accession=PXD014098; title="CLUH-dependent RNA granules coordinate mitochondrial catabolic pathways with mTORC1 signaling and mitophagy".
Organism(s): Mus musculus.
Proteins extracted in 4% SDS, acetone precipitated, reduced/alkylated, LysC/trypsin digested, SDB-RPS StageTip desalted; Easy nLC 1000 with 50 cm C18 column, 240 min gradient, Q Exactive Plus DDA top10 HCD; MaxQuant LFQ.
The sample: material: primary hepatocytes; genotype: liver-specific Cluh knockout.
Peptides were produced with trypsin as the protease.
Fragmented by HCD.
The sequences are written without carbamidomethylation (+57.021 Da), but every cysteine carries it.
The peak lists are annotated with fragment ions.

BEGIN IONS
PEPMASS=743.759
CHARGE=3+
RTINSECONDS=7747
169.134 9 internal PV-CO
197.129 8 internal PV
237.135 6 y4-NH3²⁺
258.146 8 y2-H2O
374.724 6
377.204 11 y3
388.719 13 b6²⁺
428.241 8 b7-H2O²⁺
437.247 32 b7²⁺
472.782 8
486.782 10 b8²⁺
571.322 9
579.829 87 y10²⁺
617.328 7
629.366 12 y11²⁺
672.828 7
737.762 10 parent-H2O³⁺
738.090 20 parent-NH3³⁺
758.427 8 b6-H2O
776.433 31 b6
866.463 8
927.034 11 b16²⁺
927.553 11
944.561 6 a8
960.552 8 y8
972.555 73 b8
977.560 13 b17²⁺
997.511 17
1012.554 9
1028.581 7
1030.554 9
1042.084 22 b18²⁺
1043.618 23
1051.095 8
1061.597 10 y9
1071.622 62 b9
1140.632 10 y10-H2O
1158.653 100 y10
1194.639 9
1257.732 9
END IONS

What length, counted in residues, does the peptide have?
Its length is 19 residues.

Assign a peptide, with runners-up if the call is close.
* ETLRLYPVVPTNSRIITEK [near certain]

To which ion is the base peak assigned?
mz=1158.653; ion=y10; description=the last 10 residues (PTNSRIITEK), charge 1+

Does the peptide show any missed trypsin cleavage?
2: after R4 and R14.

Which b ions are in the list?
b6, b7, b8, b9, b16, b17 and b18.

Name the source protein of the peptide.
Sterol 26-hydroxylase, mitochondrial (Cyp27a1, Q9DBG1), residues 394 to 412.